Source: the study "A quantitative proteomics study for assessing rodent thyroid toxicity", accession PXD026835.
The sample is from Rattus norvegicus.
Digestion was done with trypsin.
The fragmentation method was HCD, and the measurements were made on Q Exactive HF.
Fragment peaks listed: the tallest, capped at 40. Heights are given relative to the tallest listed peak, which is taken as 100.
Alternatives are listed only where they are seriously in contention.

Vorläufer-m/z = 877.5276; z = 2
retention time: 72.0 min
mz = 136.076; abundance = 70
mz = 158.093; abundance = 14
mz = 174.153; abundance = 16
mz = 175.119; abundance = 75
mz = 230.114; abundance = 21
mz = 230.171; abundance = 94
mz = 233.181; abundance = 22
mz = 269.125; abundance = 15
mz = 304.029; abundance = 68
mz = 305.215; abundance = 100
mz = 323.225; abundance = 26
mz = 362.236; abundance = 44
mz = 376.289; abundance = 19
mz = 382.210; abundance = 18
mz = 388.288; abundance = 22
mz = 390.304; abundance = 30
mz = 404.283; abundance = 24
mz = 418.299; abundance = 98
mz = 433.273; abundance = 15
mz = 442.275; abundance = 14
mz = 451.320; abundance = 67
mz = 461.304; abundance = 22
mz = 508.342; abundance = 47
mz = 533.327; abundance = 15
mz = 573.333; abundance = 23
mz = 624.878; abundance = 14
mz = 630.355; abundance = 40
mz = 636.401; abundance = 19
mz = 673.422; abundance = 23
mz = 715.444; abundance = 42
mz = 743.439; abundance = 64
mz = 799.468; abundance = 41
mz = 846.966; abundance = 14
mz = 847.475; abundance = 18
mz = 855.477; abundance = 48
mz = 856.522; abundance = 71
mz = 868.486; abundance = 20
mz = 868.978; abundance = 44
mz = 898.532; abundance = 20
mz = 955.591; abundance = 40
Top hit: [TMTpro]-GPNGLLVYQGK[TMTpro]
Estimated probability: 0.99
Precursor mass error: +1.3 ppm | Matched intensity: 48% | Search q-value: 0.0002 | From protein: NADH-cytochrome b5 reductase 3 (Cyb5r3, P20070) | Residues: 144-154 | Taxon: Rattus norvegicus | Residues the ladder does not order: P2-N3
Ion assignments: Imm-Y at 136.076; int PNG at 269.125; tag ion at 305.215; b1 at 362.236; int PNGL at 382.210; y1 at 451.320; y2 at 508.342; b3 at 573.333; b4 at 630.355; y3 at 636.401; a5 at 715.444; b5 at 743.439; y4 at 799.468; b6 at 856.522; y5 at 898.532; b7 at 955.591